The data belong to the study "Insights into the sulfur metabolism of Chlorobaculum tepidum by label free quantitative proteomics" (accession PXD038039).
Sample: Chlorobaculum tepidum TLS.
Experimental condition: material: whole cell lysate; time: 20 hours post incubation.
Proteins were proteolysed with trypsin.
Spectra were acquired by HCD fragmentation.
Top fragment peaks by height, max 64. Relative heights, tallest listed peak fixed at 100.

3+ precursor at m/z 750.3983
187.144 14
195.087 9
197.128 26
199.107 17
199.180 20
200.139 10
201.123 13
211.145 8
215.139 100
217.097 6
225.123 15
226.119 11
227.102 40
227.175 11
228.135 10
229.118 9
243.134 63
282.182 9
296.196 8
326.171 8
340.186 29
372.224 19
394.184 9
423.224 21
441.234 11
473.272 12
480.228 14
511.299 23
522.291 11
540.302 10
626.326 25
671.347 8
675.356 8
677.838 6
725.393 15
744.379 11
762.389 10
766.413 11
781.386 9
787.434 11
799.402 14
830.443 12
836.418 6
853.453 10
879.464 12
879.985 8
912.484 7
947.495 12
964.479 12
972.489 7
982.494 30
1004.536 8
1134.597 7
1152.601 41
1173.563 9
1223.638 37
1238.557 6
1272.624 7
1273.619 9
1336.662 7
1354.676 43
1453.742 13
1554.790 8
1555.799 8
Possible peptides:
1. EIIPELTVMAGIEQVDGLGHK [99%]
Mods: none | Chemical formula: C99H165N25O32S | Intensity explained: 67% | Residues the ladder does not order: E1-I2, P4-L6, G11-I12, G17-K21
What each peak is: int(GH) at 195.087 | int(PE-CO) at 199.107 | int(II-CO) at 199.180 | int(QV-CO) at 200.139 | int(TV) at 201.123 | int(IP) at 211.145 | a2 at 215.139 | b2-H2O at 225.123 | int(PE) at 227.102 | int(II) at 227.175 | int(QV) at 228.135 | b2 at 243.134 | int(IPE) at 340.186 | int(PELT) at 441.234 | y5 at 511.299 | int(PELTV) at 540.302 | y6 at 626.326 | int(PELTVM) at 671.347 | y13++ at 677.838 | y7 at 725.393 | y8-NH3 at 836.418 | y8 at 853.453 | y18++ at 947.495 | y9-H2O at 964.479 | y9 at 982.494 | y11-H2O at 1134.597 | y11 at 1152.601 | y12 at 1223.638 | y13-H2O at 1336.662 | y13 at 1354.676 | y14 at 1453.742 | y15 at 1554.790 | y15 13C at 1555.799